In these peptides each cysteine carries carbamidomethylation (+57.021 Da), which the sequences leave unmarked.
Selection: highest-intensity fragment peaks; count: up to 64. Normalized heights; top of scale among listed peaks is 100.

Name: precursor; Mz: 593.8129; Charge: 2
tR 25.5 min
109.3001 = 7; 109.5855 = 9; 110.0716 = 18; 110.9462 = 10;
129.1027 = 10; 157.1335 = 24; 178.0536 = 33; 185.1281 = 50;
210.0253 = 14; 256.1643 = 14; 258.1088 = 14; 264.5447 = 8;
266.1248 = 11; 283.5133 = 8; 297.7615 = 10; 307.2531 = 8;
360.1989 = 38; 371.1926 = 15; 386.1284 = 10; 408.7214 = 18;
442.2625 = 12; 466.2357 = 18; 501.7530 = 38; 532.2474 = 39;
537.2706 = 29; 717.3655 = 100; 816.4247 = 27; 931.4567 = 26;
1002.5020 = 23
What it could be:
#1 LAADVGKGDGQR (very high, 99%)
Mods: none
Error: +0.9 ppm
Bond coverage: 7 of 11
Fragment matches:
* 157.1335 = a2
* 185.1281 = b2
* 256.1643 = b3
* 258.1088 = int AAD
* 360.1989 = y3
* 371.1926 = b4
* 408.7214 = y8 2+
* 466.2357 = y9 2+
* 501.7530 = y10 2+
* 532.2474 = y5
* 537.2706 = y11 2+
* 717.3655 = y7
* 816.4247 = y8
* 931.4567 = y9
* 1002.5020 = y10

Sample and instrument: The digesting enzyme was trypsin. Tandem mass spectra were obtained on Q Exactive by means of HCD fragmentation.